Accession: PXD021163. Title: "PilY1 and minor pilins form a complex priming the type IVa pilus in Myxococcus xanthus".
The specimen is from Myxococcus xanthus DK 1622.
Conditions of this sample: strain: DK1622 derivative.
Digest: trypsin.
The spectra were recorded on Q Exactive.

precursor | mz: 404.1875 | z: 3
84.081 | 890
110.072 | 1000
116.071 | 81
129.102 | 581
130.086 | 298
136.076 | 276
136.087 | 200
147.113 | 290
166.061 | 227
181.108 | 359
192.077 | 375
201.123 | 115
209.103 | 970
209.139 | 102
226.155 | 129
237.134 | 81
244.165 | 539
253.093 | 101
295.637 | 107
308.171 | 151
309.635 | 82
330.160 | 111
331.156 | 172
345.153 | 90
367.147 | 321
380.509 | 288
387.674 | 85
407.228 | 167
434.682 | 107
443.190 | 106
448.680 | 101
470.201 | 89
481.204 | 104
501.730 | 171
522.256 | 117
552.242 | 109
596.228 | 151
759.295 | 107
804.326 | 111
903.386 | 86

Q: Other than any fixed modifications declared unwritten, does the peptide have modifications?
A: No, nothing to report.

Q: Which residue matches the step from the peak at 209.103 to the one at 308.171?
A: The step is 99.068; valine (V) has residue mass 99.068 and matches it.

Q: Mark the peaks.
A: 147.113 = y1, 244.165 = y2, 407.228 = y3, 522.256 = y4, 330.160 = y5 2+, 387.674 = y6 2+, 903.386 = y7, 501.730 = y8 2+, 380.509 = y9 3+, 209.103 = b2, 308.171 = b3, 552.242 = b5, 345.153 = b6 2+, 804.326 = b7, 129.102 = y1-H2O, 130.086 = y1-NH3, 226.155 = y2-H2O, 443.190 = y7-H2O 2+, 181.108 = a2, 209.139 = int HV-CO, 237.134 = int HV, 253.093 = int DH, 481.204 = int HVED, 84.081 = imm K-NH3, 110.072 = imm H, 136.076 = imm Y

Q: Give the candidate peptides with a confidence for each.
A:
- AHVEDHDYPK: 99%